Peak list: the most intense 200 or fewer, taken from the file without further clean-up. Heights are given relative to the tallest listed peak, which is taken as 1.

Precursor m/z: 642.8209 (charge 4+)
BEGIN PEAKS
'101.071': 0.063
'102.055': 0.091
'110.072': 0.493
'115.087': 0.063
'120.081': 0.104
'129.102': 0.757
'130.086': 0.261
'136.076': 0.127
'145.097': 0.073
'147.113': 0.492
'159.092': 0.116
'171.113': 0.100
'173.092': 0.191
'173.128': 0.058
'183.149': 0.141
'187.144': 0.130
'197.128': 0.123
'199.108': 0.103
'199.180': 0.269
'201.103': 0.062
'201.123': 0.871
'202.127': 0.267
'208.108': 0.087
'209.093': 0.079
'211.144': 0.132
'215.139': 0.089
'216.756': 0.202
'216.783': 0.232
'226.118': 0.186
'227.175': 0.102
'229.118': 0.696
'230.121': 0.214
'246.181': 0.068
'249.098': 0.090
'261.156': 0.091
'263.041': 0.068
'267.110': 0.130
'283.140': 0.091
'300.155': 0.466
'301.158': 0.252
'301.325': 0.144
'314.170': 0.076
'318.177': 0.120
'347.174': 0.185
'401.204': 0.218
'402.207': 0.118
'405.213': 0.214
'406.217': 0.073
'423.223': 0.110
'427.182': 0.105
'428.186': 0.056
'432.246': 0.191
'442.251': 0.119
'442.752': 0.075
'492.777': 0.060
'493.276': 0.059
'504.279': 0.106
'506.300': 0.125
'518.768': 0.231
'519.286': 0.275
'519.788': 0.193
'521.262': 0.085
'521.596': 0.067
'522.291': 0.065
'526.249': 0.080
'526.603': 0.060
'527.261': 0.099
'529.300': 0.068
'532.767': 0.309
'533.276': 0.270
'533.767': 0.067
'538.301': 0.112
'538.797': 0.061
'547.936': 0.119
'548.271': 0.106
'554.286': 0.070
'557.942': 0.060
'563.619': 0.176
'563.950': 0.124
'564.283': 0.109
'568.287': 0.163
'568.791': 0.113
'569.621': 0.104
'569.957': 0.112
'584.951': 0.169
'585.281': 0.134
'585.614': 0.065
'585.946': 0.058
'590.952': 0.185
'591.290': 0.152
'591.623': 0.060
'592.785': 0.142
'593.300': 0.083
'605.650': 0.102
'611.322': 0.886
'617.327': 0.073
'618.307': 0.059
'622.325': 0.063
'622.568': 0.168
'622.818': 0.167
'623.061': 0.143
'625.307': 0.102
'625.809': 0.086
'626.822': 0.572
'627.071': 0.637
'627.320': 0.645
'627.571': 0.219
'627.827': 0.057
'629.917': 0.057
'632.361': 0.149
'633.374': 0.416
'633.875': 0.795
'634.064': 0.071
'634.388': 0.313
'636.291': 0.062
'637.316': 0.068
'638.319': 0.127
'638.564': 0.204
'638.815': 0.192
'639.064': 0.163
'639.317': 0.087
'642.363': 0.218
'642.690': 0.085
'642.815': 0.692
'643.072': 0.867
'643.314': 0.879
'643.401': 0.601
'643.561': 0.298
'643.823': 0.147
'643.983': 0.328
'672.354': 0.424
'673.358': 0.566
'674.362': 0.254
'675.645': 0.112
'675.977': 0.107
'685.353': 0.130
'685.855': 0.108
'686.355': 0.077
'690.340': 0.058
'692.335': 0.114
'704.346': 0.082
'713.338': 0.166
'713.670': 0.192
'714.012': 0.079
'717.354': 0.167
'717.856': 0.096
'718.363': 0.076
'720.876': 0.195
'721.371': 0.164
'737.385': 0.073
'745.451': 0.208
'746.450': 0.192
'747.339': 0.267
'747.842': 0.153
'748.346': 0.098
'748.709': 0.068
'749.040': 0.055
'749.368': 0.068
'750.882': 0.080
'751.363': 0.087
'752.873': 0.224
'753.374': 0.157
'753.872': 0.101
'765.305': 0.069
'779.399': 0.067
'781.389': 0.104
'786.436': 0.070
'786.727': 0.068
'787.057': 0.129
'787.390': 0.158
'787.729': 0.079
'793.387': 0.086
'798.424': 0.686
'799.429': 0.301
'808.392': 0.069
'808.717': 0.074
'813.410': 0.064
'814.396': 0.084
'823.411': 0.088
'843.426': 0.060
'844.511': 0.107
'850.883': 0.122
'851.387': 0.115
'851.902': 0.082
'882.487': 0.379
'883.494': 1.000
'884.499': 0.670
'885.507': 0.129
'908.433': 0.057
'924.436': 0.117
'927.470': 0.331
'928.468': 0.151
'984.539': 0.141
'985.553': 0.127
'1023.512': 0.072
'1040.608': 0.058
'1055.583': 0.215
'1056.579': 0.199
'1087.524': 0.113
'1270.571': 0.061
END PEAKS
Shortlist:
1) WLRNIDEHANEDVERM[Oxidation]LLGNK (near certain, 99%)
Cleavages seen: 11 of 20
From protein: Ras-related protein Rab-10 (Rab10, P61027)
Precursor neutral mass: 2567.254 Da
Order not fixed by the main ion series: W1-D6, E11-D12, V13-M16
Peak identities: 147.113 y1 | 261.156 y2 | 318.177 y3 | 538.301 y9(2+) | 717.354 y12(2+) | 752.873 y13(2+) | 547.936 y14(3+) | 590.952 y15(3+) | 798.424 b6 | 927.470 b7 | 532.767 b8(2+) | 568.287 b9(2+) | 625.307 b10(2+) | 747.339 b12(2+) | 675.645 b16(3+) | 713.338 b17(3+) | 129.102 y1-H2O | 130.086 y1-NH3 | 506.300 y9-CH4SO(2+) | 529.300 y9-H2O(2+) | 685.353 y12-CH4SO(2+) | 720.876 y13-CH4SO(2+) | 781.389 b6-NH3 | 626.822 precursor-CH4SO(4+) | 638.319 precursor-H2O(4+) | 638.564 precursor-NH3(4+) | 642.815 precursor(4+) | 102.055 imm E | 110.072 imm H | 159.092 imm W | 548.271 y14(3+)+i | 568.791 b9(2+)+i | 591.290 y15(3+)+i | 591.623 y15(3+)+2i | 625.809 b10(2+)+i | 627.071 precursor-CH4SO(4+)+i | 627.320 precursor-CH4SO(4+)+2i | 627.571 precursor-CH4SO(4+)+3i | 638.815 precursor-NH3(4+)+i | 639.064 precursor-NH3(4+)+2i | 639.317 precursor-NH3(4+)+3i | 643.072 precursor(4+)+i | 675.977 b16(3+)+i | 685.855 y12-CH4SO(2+)+i | 686.355 y12-CH4SO(2+)+2i | 713.670 b17(3+)+i | 717.856 y12(2+)+i | 718.363 y12(2+)+2i | 721.371 y13-CH4SO(2+)+i | 747.842 b12(2+)+i | 748.346 b12(2+)+2i | 753.374 y13(2+)+i | 753.872 y13(2+)+2i | 799.429 b6+i | 928.468 b7+i
Probable second peptide in the scan: DIATPIPAEEVK, charge 2, m/z 641.85; its peaks: 229.118 b2 | 246.181 y2 | 300.155 b3 | 401.204 b4 | 672.354 y6 | 882.487 y8

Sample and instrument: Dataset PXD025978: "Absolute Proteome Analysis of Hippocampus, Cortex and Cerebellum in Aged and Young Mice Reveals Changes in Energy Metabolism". The sample analysed here came from Mus musculus. The sample: strain: C57BL/10J; extract: SDS lysate, MED FASP LysC and trypsin digest. Protein digestion was performed with trypsin. How were the spectra acquired? On Q Exactive HF, using HCD.